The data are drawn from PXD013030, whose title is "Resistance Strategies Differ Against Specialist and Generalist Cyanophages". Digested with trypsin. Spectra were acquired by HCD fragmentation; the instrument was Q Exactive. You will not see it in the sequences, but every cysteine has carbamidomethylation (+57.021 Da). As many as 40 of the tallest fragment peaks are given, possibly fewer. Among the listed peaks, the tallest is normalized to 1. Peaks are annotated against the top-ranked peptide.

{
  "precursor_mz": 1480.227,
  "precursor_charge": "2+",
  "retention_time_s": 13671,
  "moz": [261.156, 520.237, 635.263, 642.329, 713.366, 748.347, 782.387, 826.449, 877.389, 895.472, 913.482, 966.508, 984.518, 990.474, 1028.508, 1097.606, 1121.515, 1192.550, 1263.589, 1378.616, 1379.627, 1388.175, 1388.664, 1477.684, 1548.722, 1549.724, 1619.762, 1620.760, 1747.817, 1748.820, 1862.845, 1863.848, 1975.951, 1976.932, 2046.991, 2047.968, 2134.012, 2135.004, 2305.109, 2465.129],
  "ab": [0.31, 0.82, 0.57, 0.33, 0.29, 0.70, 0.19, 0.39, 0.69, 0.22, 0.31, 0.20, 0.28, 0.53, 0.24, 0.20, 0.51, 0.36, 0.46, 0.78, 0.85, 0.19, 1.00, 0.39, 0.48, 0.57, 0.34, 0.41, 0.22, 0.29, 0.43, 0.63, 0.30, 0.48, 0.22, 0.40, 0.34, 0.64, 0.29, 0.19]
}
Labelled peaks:
y2 261.156
y5 520.237
y6 635.263
int(PTLCGL) 642.329
b7 713.366
y7 748.347
b8 826.449
y8 877.389
b9-H2O 895.472
b9 913.482
b10-H2O 966.508
b10 984.518
y9 990.474
b11 1097.606
y10 1121.515
y11 1192.550
y12 1263.589
y13 1378.616
y13 isotope 1379.627
y27^2+ 1388.175
y14 1477.684
y15 1548.722
y15 isotope 1549.724
y16 1619.762
y16 isotope 1620.760
y17 1747.817
y17 isotope 1748.820
y18 1862.845
y18 isotope 1863.848
y21 2134.012
y21 isotope 2135.004
Proposed sequence: IAPTLCGLSALDQAAVDAAMLELDGSDNK
How sure: 99%
Modified residues: only the fixed ones
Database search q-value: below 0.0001
Observed mass: 2958.439 Da
Stretches of unproven order: I1-A2, P3-G7, G25-D27, N28-K29